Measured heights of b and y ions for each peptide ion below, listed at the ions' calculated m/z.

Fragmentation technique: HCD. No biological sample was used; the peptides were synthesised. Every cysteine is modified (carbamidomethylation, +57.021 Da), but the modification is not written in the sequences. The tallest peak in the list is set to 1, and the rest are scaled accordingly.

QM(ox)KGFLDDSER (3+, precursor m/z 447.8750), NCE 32
621.247: 1.00 [y5]
506.221: 0.61 [y4]
391.194: 0.57 [y3]
175.119: 0.23 [y1]
734.332: 0.12 [y6]
304.162: 0.08 [y2]
938.421: 0.05 [y8]
276.101: 0.03 [b2]
608.286: 0.03 [b5]
533.762: 0.03 [y9^2+]
881.400: 0.02 [y7]
361.189: 0.02 [b6^2+]
461.218: 0.01 [b4]
607.280: 0.01 [y10^2+]
367.669: 0.01 [y6^2+]
253.614: 0.01 [y4^2+]
304.647: 0.01 [b5^2+]
311.127: 0.01 [y5^2+]
196.100: 0.01 [y3^2+]

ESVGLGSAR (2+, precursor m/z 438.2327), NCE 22
390.210: 1.00 [y4]
560.315: 0.64 [y6]
659.383: 0.16 [y7]
503.294: 0.16 [y5]
330.195: 0.13 [y7^2+]
217.082: 0.08 [b2]
333.188: 0.06 [y3]
246.156: 0.02 [y2]
373.172: 0.02 [b4]
280.661: 0.02 [y6^2+]
746.416: 0.02 [y8]
316.150: 0.02 [b3]
486.256: 0.02 [b5]
373.711: 0.01 [y8^2+]
175.119: 0.01 [y1]
543.277: 0.01 [b6]

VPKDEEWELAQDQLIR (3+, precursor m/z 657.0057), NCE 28
772.431: 1.00 [y6]
843.468: 0.89 [y7]
644.373: 0.71 [y5]
1013.457: 0.47 [b8]
956.552: 0.37 [y8]
175.119: 0.36 [y1]
507.232: 0.36 [b8^2+]
563.774: 0.29 [b9^2+]
529.346: 0.26 [y4]
884.415: 0.19 [b7]
288.203: 0.19 [y2]
1126.542: 0.14 [b9]
698.336: 0.14 [b6]
599.293: 0.14 [b10^2+]
401.287: 0.13 [y3]
386.719: 0.12 [y6^2+]
442.711: 0.11 [b7^2+]
422.238: 0.11 [y7^2+]
478.780: 0.10 [y8^2+]
1085.595: 0.09 [y9]
935.471: 0.09 [y15^2+]
1197.579: 0.08 [b10]
663.322: 0.07 [b11^2+]
197.128: 0.07 [b2]
636.341: 0.04 [y10^2+]
720.836: 0.04 [b12^2+]
569.293: 0.03 [b5]
325.223: 0.02 [b3]

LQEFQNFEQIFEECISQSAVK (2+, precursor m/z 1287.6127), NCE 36
242.150: 1.00 [b2]
619.341: 0.89 [y6]
371.193: 0.66 [b3]
404.250: 0.46 [y4]
1297.609: 0.36 [y11]
892.456: 0.30 [y8]
1021.498: 0.29 [y9]
732.425: 0.23 [y7]
147.113: 0.22 [y1]
518.261: 0.19 [b4]
317.218: 0.19 [y3]
1150.541: 0.17 [y10]
532.309: 0.16 [y5]
246.181: 0.15 [y2]
1410.693: 0.15 [y12]
907.431: 0.09 [b7]
646.320: 0.09 [b5]
1538.752: 0.08 [y13]
1036.473: 0.06 [b8]
1814.863: 0.04 [y15]

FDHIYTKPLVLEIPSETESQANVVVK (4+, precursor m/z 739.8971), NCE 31
844.489: 1.00 [y8]
728.895: 0.95 [b12^2+]
629.398: 0.74 [y6]
785.437: 0.64 [b13^2+]
400.162: 0.50 [b3]
147.113: 0.46 [y1]
513.246: 0.35 [b4]
558.361: 0.33 [y5]
757.457: 0.32 [y7]
345.250: 0.31 [y3]
246.181: 0.31 [y2]
973.531: 0.27 [y9]
1569.868: 0.23 [b13]
676.309: 0.22 [b5]
664.374: 0.20 [b11^2+]
777.357: 0.20 [b6]
1074.579: 0.17 [y10]
1456.783: 0.16 [b12]
1002.504: 0.14 [b8]
905.452: 0.13 [b7]
422.748: 0.12 [y8^2+]
444.318: 0.09 [y4]
607.832: 0.09 [b10^2+]
942.001: 0.08 [b16^2+]
937.492: 0.07 [b25^3+]

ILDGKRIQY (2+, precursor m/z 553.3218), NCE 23
879.468: 1.00 [y7]
496.780: 0.64 [y8^2+]
182.081: 0.60 [y1]
440.238: 0.51 [y7^2+]
462.785: 0.31 [b8^2+]
227.175: 0.29 [b2]
764.441: 0.29 [y6]
342.202: 0.18 [b3]
382.724: 0.14 [y6^2+]
796.504: 0.12 [b7]
579.325: 0.09 [y4]
992.552: 0.08 [y8]
310.140: 0.07 [y2]

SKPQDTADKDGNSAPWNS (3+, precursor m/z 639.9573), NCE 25
708.323: 1.00 [b14^2+]
849.890: 0.54 [b16^2+]
503.225: 0.38 [y4]
216.134: 0.34 [b2]
843.384: 0.29 [b8]
220.093: 0.26 [y2]
756.850: 0.20 [b15^2+]
906.911: 0.10 [b17^2+]
629.289: 0.10 [b12^2+]
672.805: 0.09 [b13^2+]
556.273: 0.08 [b5]
728.357: 0.07 [b7]
106.050: 0.06 [y1]
832.358: 0.05 [y8]
1415.640: 0.03 [b14]
574.262: 0.03 [y5]
681.800: 0.03 [y13^2+]
657.320: 0.03 [b6]
543.757: 0.03 [b10^2+]
406.172: 0.03 [y3]
441.246: 0.02 [b4]
1086.506: 0.02 [b10]
971.479: 0.02 [b9]
851.869: 0.01 [y16^2+]
572.267: 0.01 [b11^2+]
1143.528: 0.01 [b11]
538.244: 0.01 [y10^2+]
661.294: 0.01 [y6]
1257.571: 0.01 [b12]

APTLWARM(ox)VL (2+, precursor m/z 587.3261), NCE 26
791.423: 1.00 [y6]
551.807: 0.73 [y9^2+]
1005.555: 0.56 [y8]
605.344: 0.44 [y5]
904.507: 0.38 [y7]
270.145: 0.37 [b3]
521.779: 0.35 [b9^2+]
569.308: 0.30 [b5]
383.229: 0.28 [b4]
472.245: 0.26 [b8^2+]
169.097: 0.25 [b2]
534.307: 0.16 [y4]
132.102: 0.16 [y1]

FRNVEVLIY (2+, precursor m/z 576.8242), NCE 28
858.483: 1.00 [b7]
745.399: 0.47 [b6]
182.081: 0.30 [y1]
971.567: 0.28 [b8]
295.165: 0.22 [y2]
429.745: 0.14 [b7^2+]
646.331: 0.11 [b5]
373.203: 0.11 [b6^2+]
486.287: 0.02 [b8^2+]
323.669: 0.02 [b5^2+]
408.249: 0.01 [y3]
517.288: 0.01 [b4]
304.177: 0.01 [b2]
418.220: 0.01 [b3]
507.318: 0.01 [y4]

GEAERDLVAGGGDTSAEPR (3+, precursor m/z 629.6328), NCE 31
870.432: 1.00 [b8]
272.172: 0.91 [y2]
946.422: 0.89 [y10]
559.283: 0.85 [y5]
771.363: 0.80 [b7]
660.331: 0.74 [y6]
1017.460: 0.54 [y11]
941.469: 0.52 [b9]
472.251: 0.46 [y4]
889.401: 0.34 [y9]
187.071: 0.31 [b2]
832.380: 0.28 [y8]
775.358: 0.26 [y7]
998.490: 0.23 [b10]
401.214: 0.22 [y3]
175.119: 0.21 [y1]
850.914: 0.21 [y17^2+]
658.279: 0.13 [b6]
1055.512: 0.13 [b11]
815.395: 0.12 [y16^2+]
1112.533: 0.10 [b12]
386.185: 0.09 [b7^2+]
435.719: 0.08 [b8^2+]
509.233: 0.08 [y11^2+]
258.108: 0.06 [b3]
473.715: 0.06 [y10^2+]

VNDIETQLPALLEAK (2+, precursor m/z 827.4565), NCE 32
329.146: 1.00 [b3]
741.451: 0.95 [y7]
1083.641: 0.32 [y10]
1212.683: 0.31 [y11]
854.535: 0.31 [y8]
214.119: 0.24 [b2]
460.277: 0.19 [y4]
347.193: 0.16 [y3]
218.150: 0.16 [y2]
573.361: 0.11 [y5]
442.230: 0.11 [b4]
982.593: 0.10 [y9]
147.113: 0.08 [y1]
571.272: 0.06 [b5]
913.463: 0.05 [b8]
800.378: 0.05 [b7]
1325.767: 0.05 [y12]
1440.794: 0.05 [y13]
672.320: 0.03 [b6]
644.398: 0.03 [y6]
371.229: 0.01 [y7^2+]
1307.721: 0.01 [b12]